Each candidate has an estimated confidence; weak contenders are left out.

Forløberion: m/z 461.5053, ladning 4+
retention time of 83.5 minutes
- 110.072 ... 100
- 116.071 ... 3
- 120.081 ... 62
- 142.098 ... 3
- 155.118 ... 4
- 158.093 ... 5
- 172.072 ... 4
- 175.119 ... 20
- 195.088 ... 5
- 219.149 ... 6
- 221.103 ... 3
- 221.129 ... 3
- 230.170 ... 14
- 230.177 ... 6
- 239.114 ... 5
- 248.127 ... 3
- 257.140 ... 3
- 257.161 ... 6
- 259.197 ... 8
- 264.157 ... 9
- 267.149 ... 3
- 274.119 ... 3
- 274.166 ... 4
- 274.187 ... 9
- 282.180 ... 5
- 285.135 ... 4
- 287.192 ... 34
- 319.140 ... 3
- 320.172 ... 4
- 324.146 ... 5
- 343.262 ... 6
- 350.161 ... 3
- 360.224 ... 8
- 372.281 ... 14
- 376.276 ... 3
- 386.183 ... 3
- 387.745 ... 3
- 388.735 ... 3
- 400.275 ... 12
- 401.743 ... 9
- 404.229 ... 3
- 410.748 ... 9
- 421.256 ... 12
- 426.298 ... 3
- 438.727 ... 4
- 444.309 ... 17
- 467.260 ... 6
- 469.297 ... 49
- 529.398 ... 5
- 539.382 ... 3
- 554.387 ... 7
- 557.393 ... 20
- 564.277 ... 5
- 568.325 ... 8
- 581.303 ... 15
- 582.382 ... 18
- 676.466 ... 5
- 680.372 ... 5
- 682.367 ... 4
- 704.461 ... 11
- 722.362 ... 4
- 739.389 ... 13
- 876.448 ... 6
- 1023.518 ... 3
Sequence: (tmt)-GLS(-h2o)IHTFHGNFFVR - probable, 90%
Modifications: a TMT 6/10/11-plex tag on the N-terminus and dehydration on S3 | Chemical formula: C85[13C]4H128N23[15N]O19 | Calculated mass: 1841.9892 Da | Share of listed intensity explained: 74% | Bond coverage: 13 of 13 | Protein: Protein transport protein Sec24A (SEC24A, O95486) | Protein positions: 756-769 | Protein's organism: Homo sapiens | Residues whose order the peaks leave open: none
Assigned peaks: [(110.072, "immonium H"), (120.081, "immonium F"), (469.297, "b3"), (287.192, "b1"), (175.119, "y1"), (582.382, "b4"), (230.170, "whole tag"), (372.281, "a2"), (739.389, "y6"), (421.256, "y3"), (400.275, "b2"), (401.743, "b6-H2O(2+)"), (410.748, "b6(2+)"), (274.187, "y2"), (360.224, "b5(2+)"), (259.197, "a1"), (568.325, "y4"), (554.387, "a4"), (876.448, "y7"), (257.161, "y2-NH3"), (239.114, "int(HT)"), (195.088, "int(HG)"), (158.093, "y1-NH3"), (682.367, "y5"), (172.072, "int(GN)"), (722.362, "y12(2+)"), (438.727, "y7(2+)"), (285.135, "int(FH)"), (320.172, "int(S(-h2o)IH)"), (319.140, "int(GNF)"), (386.183, "int(HTF)"), (404.229, "y3-NH3"), (1023.518, "y8"), (221.103, "int(HT-H2O)"), (257.140, "int(FH-CO)")]

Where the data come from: The sample was sourced from Homo sapiens. Experimental condition: run type: fraction series; material: cells; fraction: 8. The proteins underwent trypsin digestion. Precursors were fragmented using HCD; instrument: Q Exactive HF.